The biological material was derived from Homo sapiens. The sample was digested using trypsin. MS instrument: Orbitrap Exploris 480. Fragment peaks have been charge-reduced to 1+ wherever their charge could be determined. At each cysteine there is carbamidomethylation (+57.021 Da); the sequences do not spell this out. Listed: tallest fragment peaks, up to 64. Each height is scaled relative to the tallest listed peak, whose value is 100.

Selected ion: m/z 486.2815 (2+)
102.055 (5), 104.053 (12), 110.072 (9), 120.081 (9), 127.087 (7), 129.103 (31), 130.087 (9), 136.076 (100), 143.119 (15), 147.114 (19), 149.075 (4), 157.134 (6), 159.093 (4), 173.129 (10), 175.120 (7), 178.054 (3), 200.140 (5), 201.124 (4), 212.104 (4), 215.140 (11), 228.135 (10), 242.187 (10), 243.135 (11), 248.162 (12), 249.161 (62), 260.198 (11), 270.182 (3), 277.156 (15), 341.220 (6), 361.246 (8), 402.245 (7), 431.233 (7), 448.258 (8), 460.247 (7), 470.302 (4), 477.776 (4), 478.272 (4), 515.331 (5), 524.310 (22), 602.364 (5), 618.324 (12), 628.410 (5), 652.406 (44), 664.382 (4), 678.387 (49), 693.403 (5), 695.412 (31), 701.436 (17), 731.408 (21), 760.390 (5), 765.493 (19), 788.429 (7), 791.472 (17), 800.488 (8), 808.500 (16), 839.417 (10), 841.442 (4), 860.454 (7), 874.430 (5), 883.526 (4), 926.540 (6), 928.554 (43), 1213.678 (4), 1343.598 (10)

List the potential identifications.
{"YLK(carb)YLTK": "90%"}

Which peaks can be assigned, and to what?
Imm-Y at 136.076, a2 at 249.161, y5-NH3 at 678.387, y5 at 695.412, y1-H2O at 129.103, y4 at 524.310, y1 at 147.114, y6-NH3 at 791.472, y6 at 808.500, b2 at 277.156, y2 at 248.162, internal LT at 215.140, y1-NH3 at 130.087, b3 at 448.258, y3 at 361.246, b3-NH3 at 431.233

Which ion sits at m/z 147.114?
The ion y1 accounts for m/z 147.114: the last residue (K), charge 1+.

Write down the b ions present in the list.
b2 and b3.